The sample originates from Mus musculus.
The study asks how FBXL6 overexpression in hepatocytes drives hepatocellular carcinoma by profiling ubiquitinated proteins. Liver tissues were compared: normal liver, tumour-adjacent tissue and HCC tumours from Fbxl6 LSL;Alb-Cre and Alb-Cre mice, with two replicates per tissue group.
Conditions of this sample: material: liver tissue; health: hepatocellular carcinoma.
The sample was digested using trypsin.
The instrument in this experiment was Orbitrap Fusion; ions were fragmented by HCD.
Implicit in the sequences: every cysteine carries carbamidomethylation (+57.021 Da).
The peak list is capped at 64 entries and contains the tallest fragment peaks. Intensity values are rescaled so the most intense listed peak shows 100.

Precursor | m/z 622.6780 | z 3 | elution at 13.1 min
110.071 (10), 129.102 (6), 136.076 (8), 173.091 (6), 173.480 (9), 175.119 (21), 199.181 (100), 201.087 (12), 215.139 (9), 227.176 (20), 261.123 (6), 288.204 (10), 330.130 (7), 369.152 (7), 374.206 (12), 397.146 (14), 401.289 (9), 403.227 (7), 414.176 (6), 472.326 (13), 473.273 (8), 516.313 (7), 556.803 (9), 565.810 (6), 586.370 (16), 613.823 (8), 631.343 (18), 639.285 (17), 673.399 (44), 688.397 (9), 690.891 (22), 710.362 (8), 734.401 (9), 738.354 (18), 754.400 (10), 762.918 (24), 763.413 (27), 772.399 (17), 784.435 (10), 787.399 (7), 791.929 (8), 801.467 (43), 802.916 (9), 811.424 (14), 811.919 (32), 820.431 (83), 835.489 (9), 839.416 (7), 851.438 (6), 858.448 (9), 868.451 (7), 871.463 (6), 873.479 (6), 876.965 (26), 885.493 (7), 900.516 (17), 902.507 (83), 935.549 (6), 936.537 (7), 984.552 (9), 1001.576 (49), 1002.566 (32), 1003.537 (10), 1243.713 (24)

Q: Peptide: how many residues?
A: Its length is 16 residues.

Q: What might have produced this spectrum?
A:
1) LIDGSHK[+114.0429]VTQSNAILR [99%]

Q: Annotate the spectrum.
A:
y(1) +R	175.119
y(2) +L	288.204
y(3) +I	401.289
y(4) +A	472.326
y(5) +N	586.370
y(6) +S	673.399
y(7) +Q	801.467
y(8) +T	902.507
y(9) +V	1001.576
y(10) +K[+114.0429]	1243.713
y(11)^2 +H	690.891
y(12)^2 +S	734.401
y(13)^2 +G	762.918
y(14)^2 +D	820.431
y(15)^2 +I	876.965
b(2) +LI	227.176
y(7)-NH3	784.435
y(9)-NH3	984.552
y(13)-NH3^2	754.400
y(14)-H2O^2	811.424
y(14)-NH3^2	811.919
a(2)	199.181
internal DGSH	397.146
H immonium	110.071
y(13)^2 iso1	763.413